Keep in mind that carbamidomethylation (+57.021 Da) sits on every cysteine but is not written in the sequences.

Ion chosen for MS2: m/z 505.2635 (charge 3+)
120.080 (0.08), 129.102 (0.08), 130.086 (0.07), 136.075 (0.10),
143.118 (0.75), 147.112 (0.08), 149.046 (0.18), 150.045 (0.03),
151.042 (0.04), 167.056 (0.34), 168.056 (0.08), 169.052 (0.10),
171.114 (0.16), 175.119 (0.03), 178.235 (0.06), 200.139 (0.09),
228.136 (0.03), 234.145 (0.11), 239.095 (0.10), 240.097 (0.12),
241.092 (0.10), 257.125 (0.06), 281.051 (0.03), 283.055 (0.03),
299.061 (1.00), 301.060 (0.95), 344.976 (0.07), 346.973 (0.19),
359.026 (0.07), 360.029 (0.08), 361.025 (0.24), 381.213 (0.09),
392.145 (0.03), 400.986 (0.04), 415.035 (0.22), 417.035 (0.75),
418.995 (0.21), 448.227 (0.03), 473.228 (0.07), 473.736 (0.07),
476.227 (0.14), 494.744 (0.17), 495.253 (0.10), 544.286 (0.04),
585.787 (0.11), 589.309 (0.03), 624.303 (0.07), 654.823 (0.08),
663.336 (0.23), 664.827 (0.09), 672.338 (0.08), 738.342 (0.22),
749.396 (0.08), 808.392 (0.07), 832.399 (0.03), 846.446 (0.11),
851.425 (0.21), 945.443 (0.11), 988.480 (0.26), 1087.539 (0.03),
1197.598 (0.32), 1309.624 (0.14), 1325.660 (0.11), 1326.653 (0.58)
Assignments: y1 +K 147.11, y2 +S 234.15, y3 +F 381.21, y4 +N 495.25, y5 +E 624.30, y6 +N 738.34, y7 +I 851.43, y8 +H 988.48, y8^2 494.74, y9 +V 1087.54, y9^2 544.29, y11^2 +QQ 672.34, b2 +GL 171.11, y1-H2O 129.10, y1-NH3 130.09, y10-H2O 1197.60, y11-H2O 1325.66, y11-NH3 1326.65, y11-H2O^2 663.34, a2 143.12, imm F 120.08
Assignment: GLQQVHINENFSK
Chance of being right: 99%
Other contenders: n/a
Theoretical neutral mass: 1512.7685 Da | Matched intensity: 37% | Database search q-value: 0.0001 | Measured neutral mass: 1512.769 Da

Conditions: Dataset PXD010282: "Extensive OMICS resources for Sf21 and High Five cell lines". Species in the dataset: Spodoptera frugiperda and Trichoplusia ni. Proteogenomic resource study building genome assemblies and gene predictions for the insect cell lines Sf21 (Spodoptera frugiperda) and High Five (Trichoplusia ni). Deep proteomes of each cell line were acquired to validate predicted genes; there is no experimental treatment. Sample details: strain: High Five; material: cells; extract: tryptic peptides, high pH reversed-phase prefractionated; method: MaxQuant Andromeda peak list, HCD FTMS. Enzyme: trypsin. Multiply charged fragments may be listed at their singly charged m/z, since the data were charge-deconvoluted.